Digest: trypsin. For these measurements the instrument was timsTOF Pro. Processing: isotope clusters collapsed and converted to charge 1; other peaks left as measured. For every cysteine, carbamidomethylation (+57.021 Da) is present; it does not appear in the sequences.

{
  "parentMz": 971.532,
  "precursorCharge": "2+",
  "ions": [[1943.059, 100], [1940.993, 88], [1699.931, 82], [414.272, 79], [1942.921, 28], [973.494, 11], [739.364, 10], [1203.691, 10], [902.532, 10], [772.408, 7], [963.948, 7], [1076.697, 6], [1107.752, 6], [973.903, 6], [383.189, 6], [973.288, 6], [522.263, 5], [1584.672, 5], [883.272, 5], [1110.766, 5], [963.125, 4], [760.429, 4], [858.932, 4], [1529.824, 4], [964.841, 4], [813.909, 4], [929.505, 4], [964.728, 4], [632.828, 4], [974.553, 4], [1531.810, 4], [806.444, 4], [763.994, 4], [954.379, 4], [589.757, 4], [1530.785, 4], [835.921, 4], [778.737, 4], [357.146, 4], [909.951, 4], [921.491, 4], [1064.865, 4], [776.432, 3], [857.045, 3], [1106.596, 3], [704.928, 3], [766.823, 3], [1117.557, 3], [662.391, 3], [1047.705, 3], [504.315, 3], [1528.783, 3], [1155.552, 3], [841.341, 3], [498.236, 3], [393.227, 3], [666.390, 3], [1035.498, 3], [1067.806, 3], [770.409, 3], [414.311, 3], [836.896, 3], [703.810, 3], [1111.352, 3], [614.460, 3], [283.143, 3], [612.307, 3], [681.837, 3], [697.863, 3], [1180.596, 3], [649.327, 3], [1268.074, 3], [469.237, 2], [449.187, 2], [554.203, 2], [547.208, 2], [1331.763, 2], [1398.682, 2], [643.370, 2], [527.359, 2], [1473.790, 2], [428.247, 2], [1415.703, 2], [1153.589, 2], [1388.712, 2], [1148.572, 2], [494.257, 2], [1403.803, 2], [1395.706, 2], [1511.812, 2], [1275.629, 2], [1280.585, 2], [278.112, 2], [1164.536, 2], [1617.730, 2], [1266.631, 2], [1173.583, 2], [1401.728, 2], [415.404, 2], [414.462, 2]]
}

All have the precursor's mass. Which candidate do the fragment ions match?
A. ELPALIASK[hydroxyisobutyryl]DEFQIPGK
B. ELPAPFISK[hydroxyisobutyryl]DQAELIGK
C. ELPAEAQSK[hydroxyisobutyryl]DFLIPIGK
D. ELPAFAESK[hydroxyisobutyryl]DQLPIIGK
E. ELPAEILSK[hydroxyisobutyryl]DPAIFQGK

Best fit: C
Match counts for b and y ions: 4 for A, 2 for B, 12 for C, 4 for D and 3 for E.

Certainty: high, 90%
Fragment matches: 414.272 y4 | 527.359 y5 | 902.532 y8 | 1203.691 y10 | 1331.763 y11 | 666.390 y11++ | 1531.810 y13 | 1699.931 y15 | 739.364 b7 | 1155.552 b10 | 1415.703 b12 | 1528.783 b13 | 522.263 b5-H2O | 1398.682 b12-NH3